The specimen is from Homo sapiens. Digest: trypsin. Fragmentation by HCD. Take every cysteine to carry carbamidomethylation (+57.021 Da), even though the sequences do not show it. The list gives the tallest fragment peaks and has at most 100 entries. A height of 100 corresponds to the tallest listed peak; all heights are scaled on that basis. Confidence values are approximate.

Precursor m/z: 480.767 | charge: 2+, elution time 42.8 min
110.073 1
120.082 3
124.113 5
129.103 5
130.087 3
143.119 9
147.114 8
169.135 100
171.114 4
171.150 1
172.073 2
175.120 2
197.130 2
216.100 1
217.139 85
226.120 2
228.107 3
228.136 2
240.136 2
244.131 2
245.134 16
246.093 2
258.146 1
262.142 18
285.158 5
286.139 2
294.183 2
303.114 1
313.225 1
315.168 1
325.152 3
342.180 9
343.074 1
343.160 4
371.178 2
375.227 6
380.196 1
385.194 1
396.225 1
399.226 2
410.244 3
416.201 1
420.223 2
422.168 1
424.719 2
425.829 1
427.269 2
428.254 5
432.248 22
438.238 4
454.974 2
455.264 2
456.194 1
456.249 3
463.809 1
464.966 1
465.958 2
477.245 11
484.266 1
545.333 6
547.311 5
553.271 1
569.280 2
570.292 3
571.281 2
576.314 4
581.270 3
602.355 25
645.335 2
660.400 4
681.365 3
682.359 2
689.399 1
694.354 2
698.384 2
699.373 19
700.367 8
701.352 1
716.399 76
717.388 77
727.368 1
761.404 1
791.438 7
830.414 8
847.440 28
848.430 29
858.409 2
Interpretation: LMNGLGIDK (confident)
Modifications: none | Elemental formula: C41H73N11O13S | Matched intensity: 52% | Protein: Tigger transposable element-derived protein 6 (TIGD6, Q17RP2) | Taxon: Homo sapiens | Order taken from the database: none
Matched peaks: y1-H2O = 129.103, y1-NH3 = 130.087, int GL-CO = 143.119, y1 = 147.114, int GL = 171.114, int NG = 172.073, a2 = 217.139, int GLG = 228.136, y2-H2O = 244.131, b2 = 245.134, int MN = 246.093, y2 = 262.142, int NGL = 285.158, int GID = 286.139, int MNG = 303.114, int NGLG = 342.180, y3 = 375.227, int LGID = 399.226, b4 = 416.201, y4 = 432.248, y5 = 545.333, b6-NH3 = 569.280, y6 = 602.355, b7-NH3 = 682.359, y7-H2O = 698.384, y7-NH3 = 699.373, y7 = 716.399, y8-NH3 = 830.414, y8 = 847.440